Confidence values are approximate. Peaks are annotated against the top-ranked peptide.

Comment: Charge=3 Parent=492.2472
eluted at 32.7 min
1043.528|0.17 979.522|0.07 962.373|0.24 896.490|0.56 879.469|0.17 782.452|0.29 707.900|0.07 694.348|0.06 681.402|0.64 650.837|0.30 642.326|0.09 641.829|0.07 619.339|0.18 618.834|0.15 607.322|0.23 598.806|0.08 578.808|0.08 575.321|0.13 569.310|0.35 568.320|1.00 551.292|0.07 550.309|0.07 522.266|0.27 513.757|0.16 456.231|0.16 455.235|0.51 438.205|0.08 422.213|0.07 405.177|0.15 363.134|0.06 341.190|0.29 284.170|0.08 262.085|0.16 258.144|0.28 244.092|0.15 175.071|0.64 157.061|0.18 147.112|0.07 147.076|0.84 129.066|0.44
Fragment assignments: 147.112 (y1 +K), 284.170 (y2 +H), 341.190 (y3 +G), 455.235 (y4 +N), 568.320 (y5 +L), 681.402 (y6 +L), 782.452 (y7 +T), 896.490 (y8 +N), 1043.528 (y9 +M[Oxidation]), 522.266 (y9(2+)), 578.808 (y10(2+) +L), 607.322 (y11(2+) +G), 650.837 (y12(2+) +S), 694.348 (y13(2+) +S), 175.071 (b2 +SS), 438.205 (y4-NH3), 551.292 (y5-NH3), 879.469 (y8-NH3), 513.757 (y9-NH3(2+)), 575.321 (y11-CH4SO(2+)), 598.806 (y11-NH3(2+)), 618.834 (y12-CH4SO(2+)), 641.829 (y12-H2O(2+)), 642.326 (y12-NH3(2+)), 157.061 (b2-H2O), 244.092 (b3-H2O), 147.076 (a2), 258.144 (int SGL), 262.085 (int M[Oxidation]N), 363.134 (int M[Oxidation]NT), 405.177 (int SGLM[Oxidation]), 422.213 (int LNGH), 619.339 (y12-CH4SO(2+) iso1)
Top candidate: SSSGLM[Oxidation]NTLLNGHK (prob. 0.99)
Calculated mass: 1473.7246 Da; Explained intensity: 86%; Backbone bonds with an ion: 13 of 13; Protein: SWI/SNF-related matrix-associated actin-dependent regulator of chromatin subfamily E member 1-related (HMG20B, Q9P0W2); Position in protein: 160-173; Measured neutral mass: 1473.720 Da; Order not fixed by the main ion series: none

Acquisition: Sample origin: Homo sapiens. Fragmented using HCD.